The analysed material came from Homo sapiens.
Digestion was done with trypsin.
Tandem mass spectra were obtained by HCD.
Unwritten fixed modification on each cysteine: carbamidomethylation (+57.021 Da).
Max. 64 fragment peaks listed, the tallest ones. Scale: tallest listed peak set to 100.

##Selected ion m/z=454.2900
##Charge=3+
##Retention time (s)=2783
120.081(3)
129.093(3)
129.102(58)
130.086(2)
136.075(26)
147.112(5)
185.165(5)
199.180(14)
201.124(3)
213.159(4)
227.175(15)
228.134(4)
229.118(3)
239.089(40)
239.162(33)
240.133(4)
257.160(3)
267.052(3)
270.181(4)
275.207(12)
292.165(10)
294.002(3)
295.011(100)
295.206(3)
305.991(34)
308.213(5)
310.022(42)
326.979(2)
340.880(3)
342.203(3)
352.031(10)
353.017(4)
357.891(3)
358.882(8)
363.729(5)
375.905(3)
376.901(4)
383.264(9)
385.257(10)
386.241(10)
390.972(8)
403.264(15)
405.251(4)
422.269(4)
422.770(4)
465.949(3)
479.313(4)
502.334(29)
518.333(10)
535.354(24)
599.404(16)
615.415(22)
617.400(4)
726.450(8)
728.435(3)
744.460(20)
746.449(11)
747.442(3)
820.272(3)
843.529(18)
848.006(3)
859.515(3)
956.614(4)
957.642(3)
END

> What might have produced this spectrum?
YKLLVELVQKK, high

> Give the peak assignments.
129.102 [y1-H2O], 130.086 [y1-NH3], 136.075 [Imm-Y], 147.112 [y1], 275.207 [y2], 292.165 [b2], 308.213 [y5^2], 342.203 [LVE internal], 363.729 [y6-H2O^2], 385.257 [y3-H2O], 386.241 [y3-NH3], 403.264 [y3], 405.251 [b3], 422.269 [y7^2], 422.770 [y7^2 isotope], 502.334 [y4], 518.333 [b4], 535.354 [y9^2], 599.404 [y10^2], 615.415 [y5], 617.400 [b5], 726.450 [y6-H2O], 728.435 [b6-H2O], 744.460 [y6], 746.449 [b6], 843.529 [y7], 859.515 [b7], 956.614 [y8]

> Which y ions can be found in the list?
y1, y2, y3, y4, y5, y6, y7, y8, y9 and y10.

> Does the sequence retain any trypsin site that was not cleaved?
The count is 2, after K2 and K10.

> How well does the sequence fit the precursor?
By calculation the m/z is 454.2903, which means an error of -0.6 ppm.

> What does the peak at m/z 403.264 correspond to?
The ion y3 gives the peak at m/z 403.264; it corresponds to the last 3 residues (QKK), charge 1+.